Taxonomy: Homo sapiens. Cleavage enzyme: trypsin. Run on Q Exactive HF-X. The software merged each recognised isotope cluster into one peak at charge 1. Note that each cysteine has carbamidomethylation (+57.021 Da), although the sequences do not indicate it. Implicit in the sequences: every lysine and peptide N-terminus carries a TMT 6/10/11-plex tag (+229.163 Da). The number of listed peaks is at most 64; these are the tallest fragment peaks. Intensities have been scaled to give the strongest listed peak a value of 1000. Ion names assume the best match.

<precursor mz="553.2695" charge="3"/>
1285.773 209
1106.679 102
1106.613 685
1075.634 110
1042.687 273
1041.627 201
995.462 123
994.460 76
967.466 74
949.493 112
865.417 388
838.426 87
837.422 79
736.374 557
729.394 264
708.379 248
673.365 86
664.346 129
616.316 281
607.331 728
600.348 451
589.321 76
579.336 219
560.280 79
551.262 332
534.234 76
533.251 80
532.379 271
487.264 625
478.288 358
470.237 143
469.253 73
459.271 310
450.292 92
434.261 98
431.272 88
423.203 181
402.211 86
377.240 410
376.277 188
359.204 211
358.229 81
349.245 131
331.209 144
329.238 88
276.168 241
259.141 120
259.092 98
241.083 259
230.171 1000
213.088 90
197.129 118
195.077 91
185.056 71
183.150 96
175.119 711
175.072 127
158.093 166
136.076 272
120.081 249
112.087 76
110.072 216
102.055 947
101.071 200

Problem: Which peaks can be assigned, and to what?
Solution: 230.171 cleaved tag, 102.055 Imm-E, 607.331 b3, 175.119 y1, 487.264 y4-CH4SO, 736.374 b4, 600.348 y5-CH4SO, 377.240 b1, 865.417 b5, 478.288 b2, 551.262 y4, 729.394 y6-CH4SO, 120.081 Imm-F, 708.379 a4, 276.168 y2, 579.336 a3, 359.204 y3-CH4SO, 101.071 Imm-Q, 423.203 y3, 158.093 y1-NH3, 349.245 a1, 664.346 y5, 259.141 y2-NH3, 450.292 a2, 533.251 y4-H2O, 837.422 a5, 589.321 b3-H2O, 534.234 y4-NH3, 112.087 Imm-R-NH3, 994.460 b6

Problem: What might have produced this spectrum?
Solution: FTEEEELQM(+15.99)TR [firm, 99%]

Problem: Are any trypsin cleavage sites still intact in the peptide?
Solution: No site was missed.